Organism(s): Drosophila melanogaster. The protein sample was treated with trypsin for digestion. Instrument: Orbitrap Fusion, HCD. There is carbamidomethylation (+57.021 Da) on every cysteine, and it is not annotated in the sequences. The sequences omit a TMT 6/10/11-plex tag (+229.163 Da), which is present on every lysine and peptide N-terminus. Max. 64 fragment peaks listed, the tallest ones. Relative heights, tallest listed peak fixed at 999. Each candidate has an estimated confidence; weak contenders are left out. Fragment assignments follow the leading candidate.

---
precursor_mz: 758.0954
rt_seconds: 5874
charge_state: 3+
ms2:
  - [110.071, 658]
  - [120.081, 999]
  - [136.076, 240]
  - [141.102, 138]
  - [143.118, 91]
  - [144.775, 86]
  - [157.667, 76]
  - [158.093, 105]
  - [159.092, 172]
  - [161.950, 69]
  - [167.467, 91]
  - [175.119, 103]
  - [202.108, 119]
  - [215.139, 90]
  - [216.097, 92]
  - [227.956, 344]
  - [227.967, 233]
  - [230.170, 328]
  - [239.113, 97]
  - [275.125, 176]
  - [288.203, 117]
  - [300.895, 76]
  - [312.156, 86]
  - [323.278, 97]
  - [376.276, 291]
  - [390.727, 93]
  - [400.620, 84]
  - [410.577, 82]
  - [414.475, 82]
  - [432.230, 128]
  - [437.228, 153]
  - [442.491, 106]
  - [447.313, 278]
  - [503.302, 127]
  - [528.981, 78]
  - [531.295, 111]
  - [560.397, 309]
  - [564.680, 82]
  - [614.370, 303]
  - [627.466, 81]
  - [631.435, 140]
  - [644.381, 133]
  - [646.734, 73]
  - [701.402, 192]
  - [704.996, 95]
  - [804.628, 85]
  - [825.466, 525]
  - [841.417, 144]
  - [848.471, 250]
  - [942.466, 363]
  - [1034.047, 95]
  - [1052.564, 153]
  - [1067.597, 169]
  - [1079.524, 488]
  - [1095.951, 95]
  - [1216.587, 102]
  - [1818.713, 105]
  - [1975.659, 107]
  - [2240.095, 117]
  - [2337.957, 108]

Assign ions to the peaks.
376.276 -> y1 +K, 447.313 -> y2 +A, 560.397 -> y3 +I, 631.435 -> y4 +A, 432.230 -> b2 +DS, 531.295 -> b3 +V, 644.381 -> b4 +I, 701.402 -> b5 +G, 848.471 -> b6 +F, 1052.564 -> b8 +FG, 503.302 -> a3, 120.081 -> F immonium, 230.170 -> cleaved tag

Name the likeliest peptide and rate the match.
{"DSVIGFFGFGGISQAIAK": "99%"}

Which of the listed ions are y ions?
y1, y2, y3 and y4.

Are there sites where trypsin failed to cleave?
No site was missed.

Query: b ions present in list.
b2, b3, b4, b5, b6 and b8.